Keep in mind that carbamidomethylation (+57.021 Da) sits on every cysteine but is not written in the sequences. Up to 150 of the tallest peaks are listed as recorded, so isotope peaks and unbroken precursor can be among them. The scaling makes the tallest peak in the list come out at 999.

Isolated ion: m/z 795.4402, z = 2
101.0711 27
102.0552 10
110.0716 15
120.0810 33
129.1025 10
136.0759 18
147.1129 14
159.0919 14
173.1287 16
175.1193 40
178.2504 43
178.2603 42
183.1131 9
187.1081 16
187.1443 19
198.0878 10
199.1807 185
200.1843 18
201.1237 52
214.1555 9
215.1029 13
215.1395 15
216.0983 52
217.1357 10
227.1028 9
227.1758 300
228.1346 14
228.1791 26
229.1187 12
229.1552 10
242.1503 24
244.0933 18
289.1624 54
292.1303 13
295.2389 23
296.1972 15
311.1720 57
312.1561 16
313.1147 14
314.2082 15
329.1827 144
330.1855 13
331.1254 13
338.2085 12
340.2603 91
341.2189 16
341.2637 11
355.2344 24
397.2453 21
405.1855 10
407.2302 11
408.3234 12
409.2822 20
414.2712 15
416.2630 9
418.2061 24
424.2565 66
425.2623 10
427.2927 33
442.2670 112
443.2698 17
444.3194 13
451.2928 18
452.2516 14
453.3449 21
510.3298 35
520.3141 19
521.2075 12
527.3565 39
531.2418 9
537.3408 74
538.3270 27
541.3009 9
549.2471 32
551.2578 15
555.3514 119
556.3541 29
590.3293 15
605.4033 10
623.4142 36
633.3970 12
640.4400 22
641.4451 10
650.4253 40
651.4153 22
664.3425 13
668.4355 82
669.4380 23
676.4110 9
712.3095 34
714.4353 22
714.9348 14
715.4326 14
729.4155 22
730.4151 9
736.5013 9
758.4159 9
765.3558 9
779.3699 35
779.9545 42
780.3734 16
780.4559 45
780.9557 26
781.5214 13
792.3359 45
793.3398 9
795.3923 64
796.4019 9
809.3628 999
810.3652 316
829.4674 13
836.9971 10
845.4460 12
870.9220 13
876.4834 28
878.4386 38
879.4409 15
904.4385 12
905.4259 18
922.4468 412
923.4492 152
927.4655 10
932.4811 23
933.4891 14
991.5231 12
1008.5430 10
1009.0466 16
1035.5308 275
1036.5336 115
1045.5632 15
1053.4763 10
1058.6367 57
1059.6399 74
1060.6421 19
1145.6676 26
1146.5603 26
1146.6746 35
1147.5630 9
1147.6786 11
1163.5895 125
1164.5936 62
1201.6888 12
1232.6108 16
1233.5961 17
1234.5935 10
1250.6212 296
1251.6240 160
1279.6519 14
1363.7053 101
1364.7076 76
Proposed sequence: LLLSQLLPYMENR - confident
Calculated mass: 1588.8647 Da; Error: +0.7 ppm; Bonds covered: 11 of 12; Protein: Dehydrogenase/reductase SDR family member 2, mitochondrial (DHRS2, Q13268); Species: Homo sapiens; Cleavage: one end was not made by the enzyme; Stretches of unproven order: none
Annotated peaks: 175.1193 [y1], 289.1624 [y2], 418.2061 [y3], 549.2471 [y4], 712.3095 [y5], 809.3628 [y6], 405.1855 [y6²⁺], 922.4468 [y7], 1035.5308 [y8], 1163.5895 [y9], 1250.6212 [y10], 1363.7053 [y11], 227.1758 [b2], 340.2603 [b3], 427.2927 [b4], 555.3514 [b5], 668.4355 [b6], 781.5214 [b7], 792.3359 [y6-NH3], 904.4385 [y7-H2O], 905.4259 [y7-NH3], 1146.5603 [y9-NH3], 1232.6108 [y10-H2O], 1233.5961 [y10-NH3], 409.2822 [b4-H2O], 537.3408 [b5-H2O], 538.3270 [b5-NH3], 650.4253 [b6-H2O], 651.4153 [b6-NH3], 199.1807 [a2], 527.3565 [a5], 640.4400 [a6], 173.1287 [int LS-CO], 183.1131 [int LS-H2O], 198.0878 [int SQ-H2O], 201.1237 [int LS], 214.1555 [int QL-CO], 216.0983 [int SQ], 242.1503 [int QL], 244.0933 [int EN], 296.1972 [int LLS-H2O], 311.1720 [int LSQ-H2O], 314.2082 [int LLS], 329.1827 [int LSQ], 355.2344 [int QLL], 442.2670 [int LLSQ], 521.2075 [int PYME], 101.0711 [imm. Q], 102.0552 [imm. E], 136.0759 [imm. Y], 200.1843 [a2 isotope], 228.1791 [b2 isotope], 330.1855 [int LSQ isotope], 341.2637 [b3 isotope], 443.2698 [int LLSQ isotope], 556.3541 [b5 isotope], 641.4451 [a6 isotope], 669.4380 [b6 isotope], 793.3398 [y6-NH3 isotope], 810.3652 [y6 isotope], 923.4492 [y7 isotope], 1036.5336 [y8 isotope], 1147.5630 [y9-NH3 isotope], 1164.5936 [y9 isotope], 1234.5935 [y10-NH3 isotope], 1251.6240 [y10 isotope], 1364.7076 [y11 isotope]

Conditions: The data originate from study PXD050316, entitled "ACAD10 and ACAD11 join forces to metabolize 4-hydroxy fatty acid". This sample is of Homo sapiens origin. Recorded for this sample: material: cell lysate affinity pull-down; extract: anti-HA pull-down. The sample was digested using trypsin. Recorded with HCD fragmentation (instrument: Orbitrap Fusion Lumos).